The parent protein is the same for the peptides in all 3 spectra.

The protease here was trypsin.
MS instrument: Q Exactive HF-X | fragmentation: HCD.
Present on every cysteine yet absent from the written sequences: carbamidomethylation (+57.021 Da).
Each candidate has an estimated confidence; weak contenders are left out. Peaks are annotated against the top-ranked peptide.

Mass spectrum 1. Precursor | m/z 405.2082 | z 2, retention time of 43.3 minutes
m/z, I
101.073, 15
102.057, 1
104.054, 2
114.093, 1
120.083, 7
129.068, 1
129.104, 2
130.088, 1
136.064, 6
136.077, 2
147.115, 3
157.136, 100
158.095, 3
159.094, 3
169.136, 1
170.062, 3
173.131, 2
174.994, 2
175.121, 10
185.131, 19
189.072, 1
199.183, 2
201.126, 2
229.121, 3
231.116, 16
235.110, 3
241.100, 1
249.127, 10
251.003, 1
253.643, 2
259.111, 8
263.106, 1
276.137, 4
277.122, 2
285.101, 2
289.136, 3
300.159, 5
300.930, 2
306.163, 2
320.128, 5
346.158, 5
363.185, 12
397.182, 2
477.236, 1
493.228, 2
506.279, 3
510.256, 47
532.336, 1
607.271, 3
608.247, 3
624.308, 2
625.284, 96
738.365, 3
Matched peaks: 175.121 -> y1 +R | 306.163 -> y2 +M | 363.185 -> y3 +G | 510.256 -> y4 +F | 625.284 -> y5 +D | 738.365 -> y6 +I | 185.131 -> b2 +AI | 300.159 -> b3 +D | 158.095 -> y1-NH3 | 289.136 -> y2-NH3 | 346.158 -> y3-NH3 | 493.228 -> y4-NH3 | 607.271 -> y5-H2O | 157.136 -> a2 | 189.072 -> int. GM | 201.126 -> int. ID-CO | 229.121 -> int. ID | 235.110 -> int. DF-CO | 263.106 -> int. DF | 320.128 -> int. DFG | 104.054 -> Imm-M | 120.083 -> Imm-F
Putative peptide: AIDFGMR - 99%

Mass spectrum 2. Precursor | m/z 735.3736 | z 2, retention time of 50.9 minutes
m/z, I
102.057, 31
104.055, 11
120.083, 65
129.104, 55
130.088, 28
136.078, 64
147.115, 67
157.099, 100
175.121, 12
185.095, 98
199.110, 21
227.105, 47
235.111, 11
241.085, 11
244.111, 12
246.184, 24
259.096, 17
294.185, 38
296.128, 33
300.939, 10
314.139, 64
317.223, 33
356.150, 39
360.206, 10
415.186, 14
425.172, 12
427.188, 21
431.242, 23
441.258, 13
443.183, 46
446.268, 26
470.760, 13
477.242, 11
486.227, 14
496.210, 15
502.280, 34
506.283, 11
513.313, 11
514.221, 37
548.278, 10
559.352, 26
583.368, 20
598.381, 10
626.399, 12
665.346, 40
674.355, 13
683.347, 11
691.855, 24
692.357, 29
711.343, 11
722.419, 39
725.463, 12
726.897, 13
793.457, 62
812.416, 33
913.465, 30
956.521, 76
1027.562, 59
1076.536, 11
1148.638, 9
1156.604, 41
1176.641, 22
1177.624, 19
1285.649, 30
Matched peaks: 147.115 -> y1 +K | 246.184 -> y2 +V | 317.223 -> y3 +A | 446.268 -> y4 +E | 559.352 -> y5 +L | 722.419 -> y6 +Y | 793.457 -> y7 +A | 956.521 -> y8 +Y | 1027.562 -> y9 +A | 1156.604 -> y10 +E | 1285.649 -> y11 +E | 691.855 -> y12^2 +P | 185.095 -> b2 +SP | 314.139 -> b3 +E | 443.183 -> b4 +E | 514.221 -> b5 +A | 129.104 -> y1-H2O | 130.088 -> y1-NH3 | 683.347 -> y12-NH3^2 | 296.128 -> b3-H2O | 425.172 -> b4-H2O | 496.210 -> b5-H2O | 157.099 -> a2 | 415.186 -> a4 | 486.227 -> a5 | 199.110 -> int. PE-CO | 227.105 -> int. PE | 235.111 -> int. AY | 241.085 -> int. EE-H2O | 259.096 -> int. EE | 356.150 -> int. PEE | 427.188 -> int. PEEA | 477.242 -> int. AYLE | 102.057 -> Imm-E | 136.078 -> Imm-Y | 692.357 -> y12^2 isotope
Putative peptide: SPEEAYAYLEAVK - 99%
Likely co-fragmented peptide: VADKVLVGGGMTYTFYAAQGR/3 at m/z 735.39, with 175.121 -> y1 | 360.206 -> y3 | 431.242 -> y4 | 502.280 -> y5 | 513.313 -> b5 | 626.399 -> b6 | 665.346 -> y6 | 725.463 -> b7 | 812.416 -> y7 | 913.465 -> y8 | 1076.536 -> y9

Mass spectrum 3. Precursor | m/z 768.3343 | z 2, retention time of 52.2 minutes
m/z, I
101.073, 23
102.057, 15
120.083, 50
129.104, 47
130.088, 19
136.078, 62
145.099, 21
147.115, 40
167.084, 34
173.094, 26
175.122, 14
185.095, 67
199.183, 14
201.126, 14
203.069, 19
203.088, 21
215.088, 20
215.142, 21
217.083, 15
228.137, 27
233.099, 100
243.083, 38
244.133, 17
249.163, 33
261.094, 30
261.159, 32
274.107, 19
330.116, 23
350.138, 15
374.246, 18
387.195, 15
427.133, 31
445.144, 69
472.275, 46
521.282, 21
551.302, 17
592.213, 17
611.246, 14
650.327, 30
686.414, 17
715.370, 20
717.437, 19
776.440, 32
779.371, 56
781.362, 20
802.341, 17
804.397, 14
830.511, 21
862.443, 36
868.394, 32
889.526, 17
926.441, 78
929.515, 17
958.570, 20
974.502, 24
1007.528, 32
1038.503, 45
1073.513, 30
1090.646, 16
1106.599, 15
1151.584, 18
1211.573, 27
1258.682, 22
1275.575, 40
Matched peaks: 147.115 -> y1 +K | 261.159 -> y2 +N | 374.246 -> y3 +L | 521.282 -> y4 +M[+15.9949] | 650.327 -> y5 +E | 779.371 -> y6 +E | 926.441 -> y7 +F | 1073.513 -> y8 +F | 1275.575 -> y10 +SD | 261.094 -> b2 +EM | 129.104 -> y1-H2O | 130.088 -> y1-NH3 | 244.133 -> y2-NH3 | 715.370 -> y6-CH4SO | 862.443 -> y7-CH4SO | 1211.573 -> y10-CH4SO | 243.083 -> b2-H2O | 330.116 -> b3-H2O | 445.144 -> b4-H2O | 592.213 -> b5-H2O | 102.057 -> a1 | 233.099 -> a2 | 350.138 -> int. SDF | 120.083 -> Imm-F
Putative peptide: EMSDFFEEM[+15.9949]LNK - 99%

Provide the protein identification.
Aspartyl/glutamyl-tRNA(Asn/Gln) amidotransferase subunit B (gatB, A0AAW9JTS0, Carnobacterium maltaromaticum).

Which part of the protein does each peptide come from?
AIDFGMR (55-61), SPEEAYAYLEAVK (160-172), EMSDFFEEMLNK (323-334).

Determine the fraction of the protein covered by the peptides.
32 of its 476 residues (7%).